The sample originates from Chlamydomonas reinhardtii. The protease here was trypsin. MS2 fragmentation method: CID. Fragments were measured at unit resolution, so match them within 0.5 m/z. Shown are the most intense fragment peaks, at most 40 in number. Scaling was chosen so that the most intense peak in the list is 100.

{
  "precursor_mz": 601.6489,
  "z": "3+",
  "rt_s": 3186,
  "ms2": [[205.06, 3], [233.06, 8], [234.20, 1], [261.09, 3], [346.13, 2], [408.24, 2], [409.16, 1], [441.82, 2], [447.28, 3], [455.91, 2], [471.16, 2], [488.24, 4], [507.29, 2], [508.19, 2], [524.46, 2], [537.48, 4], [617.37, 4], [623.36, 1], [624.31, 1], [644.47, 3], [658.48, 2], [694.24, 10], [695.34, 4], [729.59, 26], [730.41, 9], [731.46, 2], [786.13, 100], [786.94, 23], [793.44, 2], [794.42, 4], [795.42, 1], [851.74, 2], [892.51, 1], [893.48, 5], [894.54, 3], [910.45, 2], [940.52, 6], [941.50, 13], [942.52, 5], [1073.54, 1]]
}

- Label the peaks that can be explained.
  - y4, 488.24
- y5, 617.37
- y6, 730.41
- y7, 893.48
- y10 2+, 644.47
- y11 2+, 694.24
- y12 2+, 729.59
- y13 2+, 786.13
- b2, 233.06
- b3, 346.13
- b8, 910.45
- b8 2+, 455.91
- b9, 1073.54
- b9 2+, 537.48
- b11 2+, 658.48
- y4-NH3, 471.16
- a2, 205.06
- y6 M+1, 731.46
- y7 M+1, 894.54

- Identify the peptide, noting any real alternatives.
  1) TMIAVHWAYLEPMLK	confident, 99%

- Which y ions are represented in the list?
  y4, y5, y6, y7, y10, y11, y12 and y13.